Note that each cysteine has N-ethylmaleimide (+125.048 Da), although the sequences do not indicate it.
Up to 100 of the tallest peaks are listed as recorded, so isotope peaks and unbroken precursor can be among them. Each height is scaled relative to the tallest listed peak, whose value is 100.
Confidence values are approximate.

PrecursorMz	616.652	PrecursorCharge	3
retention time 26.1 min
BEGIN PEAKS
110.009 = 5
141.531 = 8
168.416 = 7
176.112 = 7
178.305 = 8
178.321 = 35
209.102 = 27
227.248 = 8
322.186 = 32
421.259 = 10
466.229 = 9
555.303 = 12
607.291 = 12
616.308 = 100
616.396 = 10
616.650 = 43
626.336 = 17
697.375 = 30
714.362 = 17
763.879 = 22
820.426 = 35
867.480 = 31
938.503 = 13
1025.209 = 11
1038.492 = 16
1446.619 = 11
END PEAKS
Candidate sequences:
  AHLVSSSGGNAGLAATHAAR 90%
PTMs: none
Theoretical neutral mass: 1846.9398 Da
Intensity explained: 57%
Backbone bonds with an ion: 9 of 19
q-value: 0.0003
Explained peaks: 616.650 (p(3+)), 820.426 (y18(2+)), 322.186 (b3), 867.480 (y9), 697.375 (y7), 209.102 (b2), 763.879 (y17(2+)), 714.362 (y16(2+)), 626.336 (y6), 1038.492 (b12), 938.503 (y10), 555.303 (y5), 421.259 (b4)

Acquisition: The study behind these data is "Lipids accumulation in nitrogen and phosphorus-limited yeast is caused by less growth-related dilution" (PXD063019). Species listed for the study: Yarrowia lipolytica and Rhodotorula toruloides. The sample: strain: IFO0880; material: cells; method: label-free data-dependent acquisition, Orbitrap Fusion Lumos. The proteins underwent trypsin digestion. Fragmentation mode: HCD.